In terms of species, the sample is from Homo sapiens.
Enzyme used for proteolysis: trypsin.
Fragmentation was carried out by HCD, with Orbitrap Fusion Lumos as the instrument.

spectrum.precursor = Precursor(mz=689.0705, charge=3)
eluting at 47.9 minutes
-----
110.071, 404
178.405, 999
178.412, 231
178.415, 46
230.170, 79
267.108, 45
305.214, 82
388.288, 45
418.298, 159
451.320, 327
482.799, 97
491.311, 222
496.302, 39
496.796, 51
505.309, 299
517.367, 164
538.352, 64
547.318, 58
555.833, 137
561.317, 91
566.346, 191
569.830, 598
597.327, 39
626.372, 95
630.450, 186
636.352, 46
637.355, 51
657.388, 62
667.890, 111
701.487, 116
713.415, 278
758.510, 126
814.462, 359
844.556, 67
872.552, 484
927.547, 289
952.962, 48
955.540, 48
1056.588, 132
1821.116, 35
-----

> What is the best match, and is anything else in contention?
(tmtpro)-IVIAGNHELTFDK(tmtpro) (confidence 0.99)

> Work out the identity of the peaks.
immonium H = 110.07; internal HE = 267.11; tag ion = 305.21; b1 = 418.30; y1 = 451.32; b7-18^2 = 496.30; b7-17^2 = 496.80; b7^2 = 505.31; b2 = 517.37; b8-17^2 = 561.32; y2 = 566.35; b8^2 = 569.83; y7^2 = 597.33; b9^2 = 626.37; b3 = 630.45; b10-18^2 = 667.89; b4 = 701.49; y3 = 713.42; b5 = 758.51; y4 = 814.46; a6 = 844.56; b6 = 872.55; y5 = 927.55; y6 = 1056.59

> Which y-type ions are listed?
y1, y2, y3, y4, y5, y6 and y7.